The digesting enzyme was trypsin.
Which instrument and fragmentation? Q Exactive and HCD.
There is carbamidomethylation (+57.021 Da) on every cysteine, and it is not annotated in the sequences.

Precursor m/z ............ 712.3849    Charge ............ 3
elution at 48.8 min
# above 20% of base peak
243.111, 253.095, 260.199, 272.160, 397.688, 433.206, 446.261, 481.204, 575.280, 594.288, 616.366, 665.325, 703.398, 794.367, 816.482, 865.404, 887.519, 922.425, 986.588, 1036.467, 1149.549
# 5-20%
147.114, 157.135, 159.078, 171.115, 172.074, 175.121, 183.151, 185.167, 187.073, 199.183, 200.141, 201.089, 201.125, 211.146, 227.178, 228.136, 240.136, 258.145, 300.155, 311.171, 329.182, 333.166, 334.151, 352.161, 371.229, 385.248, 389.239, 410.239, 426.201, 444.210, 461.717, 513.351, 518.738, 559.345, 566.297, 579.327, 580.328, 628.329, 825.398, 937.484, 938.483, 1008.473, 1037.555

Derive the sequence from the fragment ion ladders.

For precursor m/z 712.3849 and charge 3+: neutral mass 2134.133 Da.

Reading the y ions from the C-terminus, with water plus a proton (19.018) as the start:
y1 147.114: +128.096 = K
y2 260.199: +113.085 = L/I
y3 389.239: +129.040 = E
y4 446.261: +57.022 = G
y5 559.345: +113.084 = L/I
y6 616.366: +57.021 = G
y7 703.398: +87.032 = S
y8 816.482: +113.084 = L/I
y9 887.519: +71.037 = A
y10 986.588: +99.069 = V
Remaining mass between the last y ion and MH+: 1148.55 = a stretch of undetermined residues

b series, read from the N-terminus, beginning at a proton (1.007):
b2 253.095: +252.088 = a gap that fits D + H (order open)
b3 352.161: +99.066 = V
b4 481.204: +129.043 = E
b5 594.288: +113.084 = L/I
b6 665.325: +71.037 = A
b7 794.367: +129.042 = E
b8 865.404: +71.037 = A
b9 922.425: +57.021 = G
b10 1036.467: +114.042 = N
b11 1149.549: +113.082 = L/I

Together the steps give [252.088 Da]VELAEAGNLVALSGLGELK, with each open stretch written as its mass. Each L may be isoleucine.

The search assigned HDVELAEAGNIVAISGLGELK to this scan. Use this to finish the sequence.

- HD: calculated 252.086, observed 252.088
Peptide mass: 2134.127 Da (calculated).

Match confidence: 0.99
Peaks accounted for:
m/z 147.114: y1
m/z 159.078: int(GE-28)
m/z 171.115: int(VA)
m/z 172.074: int(GN)
m/z 187.073: int(GE)
m/z 200.141: int(NI-28)
m/z 201.089: int(AE)
m/z 201.125: int(IS)
m/z 228.136: int(NI)
m/z 240.136: int(ISG-18)
m/z 243.111: int(AGN)
m/z 253.095: b2
m/z 258.145: int(ISG)
m/z 260.199: y2
m/z 272.160: int(AIS)
m/z 300.155: int(LGE)
m/z 329.182: int(AISG)
m/z 333.166: b6(2+)
m/z 334.151: b3-18
m/z 352.161: b3
m/z 371.229: y3-18
m/z 389.239: y3
m/z 397.688: b7(2+)
m/z 433.206: b8(2+)
m/z 446.261: y4
m/z 461.717: b9(2+)
m/z 481.204: b4
m/z 518.738: b10(2+)
m/z 559.345: y5
m/z 566.297: a5
m/z 575.280: b11(2+)
m/z 594.288: b5
m/z 616.366: y6
m/z 665.325: b6
m/z 703.398: y7
m/z 794.367: b7
m/z 816.482: y8
m/z 865.404: b8
m/z 887.519: y9
m/z 922.425: b9
m/z 938.483: b19(2+)
m/z 986.588: y10
m/z 1008.473: a10
m/z 1036.467: b10
m/z 1149.549: b11